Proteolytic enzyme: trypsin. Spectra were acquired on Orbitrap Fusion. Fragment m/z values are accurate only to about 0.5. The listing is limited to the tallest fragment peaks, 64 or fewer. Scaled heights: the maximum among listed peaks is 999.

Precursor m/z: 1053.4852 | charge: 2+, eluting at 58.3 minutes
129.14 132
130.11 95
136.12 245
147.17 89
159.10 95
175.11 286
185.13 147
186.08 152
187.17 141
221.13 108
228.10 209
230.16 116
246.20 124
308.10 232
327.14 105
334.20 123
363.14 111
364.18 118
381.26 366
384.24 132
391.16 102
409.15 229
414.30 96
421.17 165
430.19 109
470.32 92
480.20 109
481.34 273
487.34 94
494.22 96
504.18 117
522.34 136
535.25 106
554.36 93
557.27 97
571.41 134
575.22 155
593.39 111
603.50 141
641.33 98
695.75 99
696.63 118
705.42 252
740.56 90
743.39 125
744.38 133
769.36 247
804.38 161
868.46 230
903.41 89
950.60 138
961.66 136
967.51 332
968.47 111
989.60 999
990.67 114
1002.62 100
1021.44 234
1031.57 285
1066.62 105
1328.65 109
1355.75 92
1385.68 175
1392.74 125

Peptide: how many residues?
Length: 19 residues.

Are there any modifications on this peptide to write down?
Yes, list oxidation on M15 and oxidation on M17.

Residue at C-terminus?
R, that is, arginine.

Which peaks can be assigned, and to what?
  381.26 a4+
  175.11 y1+
  1031.57 y8+
  769.36 y6+
  136.12 imm Y
  868.46 y7+
  409.15 b4+
  228.10 b3-H2O+
  421.17 y3+
  575.22 b6-H2O+
  522.34 b5+
  246.20 b3+
  504.18 b5-H2O+
  593.39 b6+
  535.25 y4+
  391.16 b4-H2O+
  494.22 a5+

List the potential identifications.
1. TSGYLAGPNDVYVSM[Oxidation]NM[Oxidation]VR [0.99]

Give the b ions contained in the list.
b3, b4, b5 and b6.

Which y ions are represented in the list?
y1, y3, y4, y6, y7 and y8.